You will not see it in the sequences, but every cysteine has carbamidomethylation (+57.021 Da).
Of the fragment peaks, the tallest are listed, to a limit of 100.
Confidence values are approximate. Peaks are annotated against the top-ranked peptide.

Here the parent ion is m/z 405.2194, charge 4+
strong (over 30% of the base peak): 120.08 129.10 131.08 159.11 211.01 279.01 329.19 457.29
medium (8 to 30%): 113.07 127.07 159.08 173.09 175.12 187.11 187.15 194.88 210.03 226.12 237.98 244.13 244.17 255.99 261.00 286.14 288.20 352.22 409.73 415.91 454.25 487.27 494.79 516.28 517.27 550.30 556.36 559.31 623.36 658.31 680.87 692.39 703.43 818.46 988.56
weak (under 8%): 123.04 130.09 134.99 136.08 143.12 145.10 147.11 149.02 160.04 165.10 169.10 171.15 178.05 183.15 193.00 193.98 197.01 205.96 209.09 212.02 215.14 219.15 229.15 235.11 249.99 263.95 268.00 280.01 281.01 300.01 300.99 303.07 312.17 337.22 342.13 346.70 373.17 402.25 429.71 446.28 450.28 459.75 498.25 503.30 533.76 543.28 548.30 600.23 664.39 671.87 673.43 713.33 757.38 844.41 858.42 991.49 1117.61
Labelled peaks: 329.19 -> y(3), 159.11 -> int SV-CO, 457.29 -> y(4), 120.08 -> F immonium, 131.08 -> a(2), 559.31 -> y(10)++, 680.87 -> y(12)++, 159.08 -> b(2), 556.36 -> y(5), 516.28 -> y(14)+++, 454.25 -> y(12)+++, 175.12 -> y(1), 494.79 -> y(9)++, 187.11 -> int SV, 623.36 -> y(11)++, 818.46 -> y(7), 352.22 -> y(6)++, 487.27 -> y(13)+++, 409.73 -> y(7)++, 703.43 -> y(6), 244.13 -> int DK, 415.91 -> y(11)+++, 988.56 -> y(9), 550.30 -> y(10)-H2O++, 286.14 -> int GID, 312.17 -> y(3)-NH3, 229.15 -> y(4)++, 1117.61 -> y(10), 373.17 -> b(4), 165.10 -> y(3)++, 169.10 -> int SV-H2O, 671.87 -> y(12)-H2O++
First choice: ASVDKEGIDFVKPGR (0.99)
Mods: none; Theoretical neutral mass: 1616.8522 Da; Mass error: -2.3 ppm; Share of listed intensity explained: 52%; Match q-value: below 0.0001; Neutral mass: 1616.848 Da

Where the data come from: Protease used: trypsin. Run on Q Exactive.